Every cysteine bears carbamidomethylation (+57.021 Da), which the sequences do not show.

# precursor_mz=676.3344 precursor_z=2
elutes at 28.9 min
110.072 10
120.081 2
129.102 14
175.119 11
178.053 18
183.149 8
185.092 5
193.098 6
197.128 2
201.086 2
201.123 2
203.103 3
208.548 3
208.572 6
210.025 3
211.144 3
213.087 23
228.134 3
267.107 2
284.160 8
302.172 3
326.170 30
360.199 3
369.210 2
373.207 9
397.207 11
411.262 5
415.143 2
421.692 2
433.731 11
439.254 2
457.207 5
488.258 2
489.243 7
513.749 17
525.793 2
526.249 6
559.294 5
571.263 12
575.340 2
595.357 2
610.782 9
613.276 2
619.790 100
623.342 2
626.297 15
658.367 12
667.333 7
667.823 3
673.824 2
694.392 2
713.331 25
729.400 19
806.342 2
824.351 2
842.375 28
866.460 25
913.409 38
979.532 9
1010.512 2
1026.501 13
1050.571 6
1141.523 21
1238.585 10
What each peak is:
* 110.072 = imm H
* 175.119 = y1
* 183.149 = a2
* 185.092 = int(PD-CO)
* 201.086 = int(AE)
* 211.144 = b2
* 213.087 = int(PD)
* 267.107 = int(HE)
* 326.170 = b3
* 360.199 = y3
* 397.207 = int(PDLA)
* 411.262 = a4
* 421.692 = y7(2+)
* 439.254 = b4
* 457.207 = y8(2+)
* 489.243 = y4
* 513.749 = y9(2+)
* 526.249 = int(PDLAE)
* 571.263 = y10(2+)
* 610.782 = y11-H2O(2+)
* 619.790 = y11(2+)
* 626.297 = y5
* 667.333 = p-H2O(2+)
* 667.823 = p-NH3(2+)
* 713.331 = y6
* 842.375 = y7
* 913.409 = y8
* 1026.501 = y9
* 1141.523 = y10
* 1238.585 = y11
Possible peptides: {"IPDLAESHENAR": "99%"}
Share of listed intensity explained: 69%; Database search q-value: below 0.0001; Source protein: Threonine aldolase (RAM_46545, A0A9R0UE97); Position in protein: 256-267; Measured neutral mass: 1350.654 Da; Residues whose order the peaks leave open: N10-A11
Apparently also in the isolation window: TTVALHAVANAQR, 2+, precursor 676.38. Ions: b2 203.103, b3 302.172, b4 373.207, y4 488.258, y5 559.294, y6 658.367, b7 694.392, y7 729.400, y8 866.460

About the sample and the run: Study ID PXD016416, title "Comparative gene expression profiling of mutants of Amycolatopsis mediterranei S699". Sample origin: Amycolatopsis mediterranei S699. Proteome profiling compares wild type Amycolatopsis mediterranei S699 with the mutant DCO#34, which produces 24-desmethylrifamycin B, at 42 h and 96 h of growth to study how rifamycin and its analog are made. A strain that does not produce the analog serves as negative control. Recorded for this sample: material: cells. The protease used was trypsin. Measurements were performed with Q Exactive as the instrument.